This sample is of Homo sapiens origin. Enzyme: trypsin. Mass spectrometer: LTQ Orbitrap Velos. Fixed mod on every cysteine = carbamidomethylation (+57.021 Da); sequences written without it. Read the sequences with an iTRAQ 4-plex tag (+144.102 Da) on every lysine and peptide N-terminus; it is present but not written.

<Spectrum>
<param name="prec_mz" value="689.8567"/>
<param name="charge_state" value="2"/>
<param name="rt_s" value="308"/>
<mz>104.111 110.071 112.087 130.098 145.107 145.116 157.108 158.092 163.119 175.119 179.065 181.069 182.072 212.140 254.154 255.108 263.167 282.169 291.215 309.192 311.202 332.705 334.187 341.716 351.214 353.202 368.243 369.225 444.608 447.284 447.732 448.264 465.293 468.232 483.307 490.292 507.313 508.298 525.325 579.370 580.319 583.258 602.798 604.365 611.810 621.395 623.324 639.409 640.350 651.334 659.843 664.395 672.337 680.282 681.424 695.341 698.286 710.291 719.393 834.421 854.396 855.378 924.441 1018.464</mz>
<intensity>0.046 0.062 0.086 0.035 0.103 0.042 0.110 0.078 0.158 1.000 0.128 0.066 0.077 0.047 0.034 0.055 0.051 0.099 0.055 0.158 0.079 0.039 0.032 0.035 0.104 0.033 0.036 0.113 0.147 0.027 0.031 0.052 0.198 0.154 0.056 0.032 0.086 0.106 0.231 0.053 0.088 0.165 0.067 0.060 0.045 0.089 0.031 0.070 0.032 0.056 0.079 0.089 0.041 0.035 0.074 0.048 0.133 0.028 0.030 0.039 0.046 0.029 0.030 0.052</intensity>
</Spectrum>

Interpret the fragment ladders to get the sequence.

Precursor m/z = 689.8567, charge = 2+, neutral mass = 1377.699 Da.

y series, read from the C-terminus, starting from water plus a proton (19.018):
y1 175.119: +156.101 = R
y ion 525.325: +350.206 = a gap of unknown composition
y ion 681.424: +156.099 = R
From the final y ion to the full peptide (MH+): 697.28 = a gap of unknown composition

The b series is read from the N-terminus and starts from a proton (1.007):
b1 282.169: +281.162 = H with the terminal +144.10
b2 353.202: +71.033 = A
b3 468.232: +115.030 = D
b4 583.258: +115.026 = D
b5 698.286: +115.028 = D
b6 854.396: +156.110 = R

Combined: HADDDR[350.206]R. These steps give only the mass of each gap.

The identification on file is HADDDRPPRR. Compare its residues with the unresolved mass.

PPR weighs 350.207, for the gap of 350.206.
The whole peptide comes to 1377.698 Da, against 1377.699 measured.

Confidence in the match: almost certain
Assigned peaks: 110.071 (Imm-H), 112.087 (Imm-R-NH3), 157.108 (y1-H2O), 158.092 (y1-NH3), 175.119 (y1), 282.169 (b1), 332.705 (y5-NH3++), 351.214 (internal RPP), 353.202 (b2), 447.732 (y7-NH3++), 468.232 (b3), 507.313 (y4-H2O), 508.298 (y4-NH3), 525.325 (y4), 583.258 (b4), 602.798 (b9++), 664.395 (y5-NH3), 680.282 (b5-H2O), 681.424 (y5), 698.286 (b5), 854.396 (b6)